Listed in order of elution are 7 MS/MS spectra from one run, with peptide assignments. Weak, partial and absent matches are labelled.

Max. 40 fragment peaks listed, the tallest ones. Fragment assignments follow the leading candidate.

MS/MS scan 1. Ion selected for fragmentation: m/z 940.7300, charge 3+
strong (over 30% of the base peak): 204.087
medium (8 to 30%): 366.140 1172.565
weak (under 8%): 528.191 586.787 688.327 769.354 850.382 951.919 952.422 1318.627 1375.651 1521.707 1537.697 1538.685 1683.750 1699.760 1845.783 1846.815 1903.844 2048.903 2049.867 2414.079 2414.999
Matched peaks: none made
Candidates: no reliable match

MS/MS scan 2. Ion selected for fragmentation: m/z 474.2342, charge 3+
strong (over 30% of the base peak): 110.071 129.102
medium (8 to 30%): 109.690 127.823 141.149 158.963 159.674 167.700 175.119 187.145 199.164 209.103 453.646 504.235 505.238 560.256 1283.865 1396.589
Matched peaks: none made
Candidates: unassigned

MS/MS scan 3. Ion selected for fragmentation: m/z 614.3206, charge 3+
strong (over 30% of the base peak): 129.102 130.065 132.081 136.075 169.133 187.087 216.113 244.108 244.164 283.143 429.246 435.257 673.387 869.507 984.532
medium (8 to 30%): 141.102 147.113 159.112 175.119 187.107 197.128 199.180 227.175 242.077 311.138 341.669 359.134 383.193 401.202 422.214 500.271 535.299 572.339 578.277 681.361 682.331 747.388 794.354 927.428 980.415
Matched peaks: none made
Candidates: no reliable match
Some peaks fit a peptide that may have been co-isolated: VSVDVVNFGEDTSNTEK (3+), giving 147.113 -> y_1, 187.107 -> b_2, 401.202 -> b_4, 500.271 -> b_5, 578.277 -> y_5, 794.354 -> y_7, 980.415 -> y_9

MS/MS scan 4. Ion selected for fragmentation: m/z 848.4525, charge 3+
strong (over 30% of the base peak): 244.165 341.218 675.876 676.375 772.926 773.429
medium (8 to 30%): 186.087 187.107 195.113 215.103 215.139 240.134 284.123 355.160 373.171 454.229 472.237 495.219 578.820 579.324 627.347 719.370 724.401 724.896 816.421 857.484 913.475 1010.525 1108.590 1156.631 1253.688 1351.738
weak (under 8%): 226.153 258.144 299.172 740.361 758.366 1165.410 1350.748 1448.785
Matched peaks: none made
Candidates: no reliable match

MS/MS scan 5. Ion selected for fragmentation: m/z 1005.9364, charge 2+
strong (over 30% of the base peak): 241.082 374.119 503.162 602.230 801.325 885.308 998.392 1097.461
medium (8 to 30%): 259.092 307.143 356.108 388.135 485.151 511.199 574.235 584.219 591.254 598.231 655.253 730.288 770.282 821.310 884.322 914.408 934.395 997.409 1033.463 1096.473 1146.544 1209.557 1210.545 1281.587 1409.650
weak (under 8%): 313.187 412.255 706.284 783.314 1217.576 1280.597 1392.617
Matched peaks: none made
Candidates: not identified

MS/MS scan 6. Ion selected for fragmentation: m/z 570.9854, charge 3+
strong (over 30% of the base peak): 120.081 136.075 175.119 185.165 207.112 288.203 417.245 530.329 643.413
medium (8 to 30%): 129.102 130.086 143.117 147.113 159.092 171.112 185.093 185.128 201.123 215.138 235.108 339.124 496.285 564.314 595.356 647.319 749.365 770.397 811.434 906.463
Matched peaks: none made
Candidates: no confident match

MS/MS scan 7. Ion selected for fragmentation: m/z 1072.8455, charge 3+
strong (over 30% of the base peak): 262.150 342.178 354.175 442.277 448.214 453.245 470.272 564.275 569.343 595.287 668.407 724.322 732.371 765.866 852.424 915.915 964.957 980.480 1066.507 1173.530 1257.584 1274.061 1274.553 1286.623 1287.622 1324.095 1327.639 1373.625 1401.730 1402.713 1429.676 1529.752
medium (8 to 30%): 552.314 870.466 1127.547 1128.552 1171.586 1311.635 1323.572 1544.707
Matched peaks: none made
Candidates: unidentified

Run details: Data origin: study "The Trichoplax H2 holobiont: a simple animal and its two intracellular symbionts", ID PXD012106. Taxon: Trichoplax sp. H2. Sample conditions: material: whole animals. Digest: trypsin. Acquisition: HCD on Q Exactive.